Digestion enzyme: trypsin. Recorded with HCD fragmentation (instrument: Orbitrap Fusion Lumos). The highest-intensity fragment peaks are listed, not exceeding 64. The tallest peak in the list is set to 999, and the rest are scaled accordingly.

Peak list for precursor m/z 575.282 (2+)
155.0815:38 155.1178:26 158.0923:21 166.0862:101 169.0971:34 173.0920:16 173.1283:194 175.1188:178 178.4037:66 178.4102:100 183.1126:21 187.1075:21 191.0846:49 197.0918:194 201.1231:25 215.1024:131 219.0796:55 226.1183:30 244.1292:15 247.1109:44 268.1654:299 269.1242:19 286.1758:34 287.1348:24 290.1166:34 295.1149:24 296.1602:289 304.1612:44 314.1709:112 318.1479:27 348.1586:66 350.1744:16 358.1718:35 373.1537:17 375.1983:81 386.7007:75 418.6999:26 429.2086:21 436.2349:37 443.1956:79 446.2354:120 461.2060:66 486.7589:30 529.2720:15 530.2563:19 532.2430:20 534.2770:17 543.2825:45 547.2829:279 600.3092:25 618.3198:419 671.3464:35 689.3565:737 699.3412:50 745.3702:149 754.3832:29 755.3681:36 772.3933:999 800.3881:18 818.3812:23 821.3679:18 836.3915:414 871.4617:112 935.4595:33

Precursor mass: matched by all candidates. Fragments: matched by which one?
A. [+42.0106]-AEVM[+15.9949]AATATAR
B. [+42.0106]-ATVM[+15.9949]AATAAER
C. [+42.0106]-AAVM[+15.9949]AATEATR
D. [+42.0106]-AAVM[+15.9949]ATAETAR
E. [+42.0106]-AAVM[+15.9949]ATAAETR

Select B ([+42.0106]-ATVM[+15.9949]AATAAER).

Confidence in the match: 99%
Peak labels: 772.3933: y(8)-CH4SO; 689.3565: y(7); 618.3198: y(6); 836.3915: y(8); 296.1602: b(3)-H2O; 547.2829: y(5); 173.1283: int. TV-CO; 197.0918: b(2)-H2O; 175.1188: y(1); 215.1024: b(2); 446.2354: y(4); 314.1709: b(3); 871.4617: y(9)-CH4SO; 375.1983: y(3); 443.1956: b(4)-H2O; 386.7007: y(8)-CH4SO²⁺; 461.2060: b(4); 348.1586: int. TVM[+15.9949]; 219.0796: int. M[+15.9949]A; 191.0846: int. M[+15.9949]A-CO; 543.2825: p-CH4SO²⁺; 304.1612: y(2); 247.1109: int. VM[+15.9949]; 155.0815: int. AT-H2O; 358.1718: y(3)-NH3; 671.3464: y(7)-H2O; 290.1166: int. M[+15.9949]AA; 286.1758: a(3); 935.4595: y(9); 226.1183: int. AAT-H2O; 318.1479: int. VM[+15.9949]A; 418.6999: y(8)²⁺; 600.3092: y(6)-H2O; 201.1231: int. TV; 287.1348: y(2)-NH3; 818.3812: y(8)-H2O; 429.2086: y(4)-NH3; 183.1126: int. TV-H2O; 187.1075: a(2); 158.0923: y(1)-NH3; 532.2430: b(5); 530.2563: y(5)-NH3; 173.0920: int. AT; 244.1292: int. AAT; 529.2720: y(5)-H2O